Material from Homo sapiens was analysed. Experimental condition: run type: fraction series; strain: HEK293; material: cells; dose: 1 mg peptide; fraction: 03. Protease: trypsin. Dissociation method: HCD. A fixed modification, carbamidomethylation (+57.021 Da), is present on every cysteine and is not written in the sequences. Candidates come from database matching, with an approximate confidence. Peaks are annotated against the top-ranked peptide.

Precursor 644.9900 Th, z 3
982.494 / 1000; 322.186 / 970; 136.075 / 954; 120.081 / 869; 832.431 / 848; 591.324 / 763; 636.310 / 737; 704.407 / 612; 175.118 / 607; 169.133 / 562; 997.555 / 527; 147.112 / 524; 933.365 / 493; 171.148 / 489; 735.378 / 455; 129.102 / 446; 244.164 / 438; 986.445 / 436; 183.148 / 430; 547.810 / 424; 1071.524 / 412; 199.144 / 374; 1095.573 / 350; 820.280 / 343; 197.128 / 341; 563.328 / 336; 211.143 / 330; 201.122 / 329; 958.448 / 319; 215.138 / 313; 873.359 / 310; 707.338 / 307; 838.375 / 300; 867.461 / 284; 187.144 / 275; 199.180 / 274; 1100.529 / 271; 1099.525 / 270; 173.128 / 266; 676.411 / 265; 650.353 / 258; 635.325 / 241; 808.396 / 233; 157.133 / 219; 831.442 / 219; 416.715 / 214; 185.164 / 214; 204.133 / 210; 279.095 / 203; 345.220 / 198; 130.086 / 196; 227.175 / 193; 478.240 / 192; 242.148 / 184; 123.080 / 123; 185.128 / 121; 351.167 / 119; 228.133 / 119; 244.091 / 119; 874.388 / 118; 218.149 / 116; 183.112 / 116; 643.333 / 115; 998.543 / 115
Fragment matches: 147.112 is y(1), 204.133 is y(2), 351.167 is y(3), 707.338 is y(6), 838.375 is y(7), 478.240 is b(4), 591.324 is b(5), 704.407 is b(6), 867.461 is b(7), 982.494 is b(8), 1095.573 is b(9), 129.102 is y(1)-H2O, 130.086 is y(1)-NH3, 563.328 is a(5), 676.411 is a(6), 120.081 is F immonium, 136.075 is Y immonium
Best match: RSSFIIYDIMNELM[Oxidation]GK
Probability correct: 0.99
Modifications: oxidation on M14 | Calculated monoisotopic mass: 1931.9485 Da | Mass error: -0.2 ppm | Bonds covered: 10 of 15 | Protein: Small ribosomal subunit protein mS39 (PTCD3, Q96EY7) | Residues: 388-403 | Order not shown by the fragments: R1-F4, N11-L13